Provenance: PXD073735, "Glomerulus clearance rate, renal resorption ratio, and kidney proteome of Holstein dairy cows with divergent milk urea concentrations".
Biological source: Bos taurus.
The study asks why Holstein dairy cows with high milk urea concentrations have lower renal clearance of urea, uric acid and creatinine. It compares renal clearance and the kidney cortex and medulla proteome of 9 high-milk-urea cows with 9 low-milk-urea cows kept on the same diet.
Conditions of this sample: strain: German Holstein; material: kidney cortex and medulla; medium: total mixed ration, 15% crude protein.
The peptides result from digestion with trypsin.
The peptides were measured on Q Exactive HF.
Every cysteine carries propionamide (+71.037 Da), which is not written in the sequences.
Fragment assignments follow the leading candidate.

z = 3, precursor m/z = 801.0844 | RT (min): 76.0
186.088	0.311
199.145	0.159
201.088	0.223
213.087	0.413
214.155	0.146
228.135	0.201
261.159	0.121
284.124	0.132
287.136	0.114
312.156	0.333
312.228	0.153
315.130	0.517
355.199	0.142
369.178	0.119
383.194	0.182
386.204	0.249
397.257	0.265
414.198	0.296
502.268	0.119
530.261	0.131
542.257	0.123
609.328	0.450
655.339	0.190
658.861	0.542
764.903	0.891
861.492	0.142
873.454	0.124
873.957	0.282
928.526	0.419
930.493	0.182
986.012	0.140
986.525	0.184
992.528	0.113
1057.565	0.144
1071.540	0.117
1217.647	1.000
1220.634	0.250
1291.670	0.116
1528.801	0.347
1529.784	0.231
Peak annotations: 186.088: b3; 201.088: internal AE; 213.087: internal PD; 228.135: internal VQ; 261.159: internal IF; 284.124: internal APD; 287.136: a4; 312.156: internal PDV; 315.130: b4; 383.194: internal APDV; 386.204: a5; 397.257: y3; 414.198: b5; 542.257: b6; 609.328: y10^2; 655.339: b7; 658.861: y11^2; 764.903: y13^2; 861.492: y7; 873.454: b9; 873.957: y15^2; 930.493: y16^2; 986.012: y17-NH3^2; 992.528: y8; 1071.540: b20^2; 1217.647: y10; 1528.801: y13
Best hit: GGAEVQIFAPDVPQMHVIDHIK, probability 99%
PTMs: none
Chemical formula: C108H169N29O31S
Monoisotopic mass: 2400.2260 Da
Mass error: +2.2 ppm
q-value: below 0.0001